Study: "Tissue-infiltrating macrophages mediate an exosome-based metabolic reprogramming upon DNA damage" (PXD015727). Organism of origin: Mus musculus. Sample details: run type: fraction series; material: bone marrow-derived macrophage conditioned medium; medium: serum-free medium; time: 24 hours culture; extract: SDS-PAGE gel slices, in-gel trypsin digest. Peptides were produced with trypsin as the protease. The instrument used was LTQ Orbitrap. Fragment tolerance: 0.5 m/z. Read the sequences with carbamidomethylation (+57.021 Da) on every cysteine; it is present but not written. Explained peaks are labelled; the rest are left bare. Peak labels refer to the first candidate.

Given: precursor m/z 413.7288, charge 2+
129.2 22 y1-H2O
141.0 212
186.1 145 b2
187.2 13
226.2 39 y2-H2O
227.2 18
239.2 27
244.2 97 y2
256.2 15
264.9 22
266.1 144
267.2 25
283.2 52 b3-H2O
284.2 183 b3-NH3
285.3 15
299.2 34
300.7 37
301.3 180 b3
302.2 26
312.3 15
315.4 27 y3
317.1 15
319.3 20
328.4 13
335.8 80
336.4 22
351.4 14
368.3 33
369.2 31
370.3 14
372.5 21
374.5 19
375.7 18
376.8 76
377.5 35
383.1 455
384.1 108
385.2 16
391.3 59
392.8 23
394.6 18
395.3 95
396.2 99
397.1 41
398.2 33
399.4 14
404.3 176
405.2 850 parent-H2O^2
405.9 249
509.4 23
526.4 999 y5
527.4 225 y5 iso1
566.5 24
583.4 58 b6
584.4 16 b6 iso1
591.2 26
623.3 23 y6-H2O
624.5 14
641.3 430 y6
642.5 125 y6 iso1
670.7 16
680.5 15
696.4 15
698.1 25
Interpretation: GKDPNAPK
Match confidence: 90%
Next best: n/a
Molecular formula: C35H59N11O12 | Theoretical neutral mass: 825.4345 Da | Mass error: +10.4 ppm | Matched intensity: 58% | Backbone bonds with an ion: 4 of 7 | Neutral mass: 825.443 Da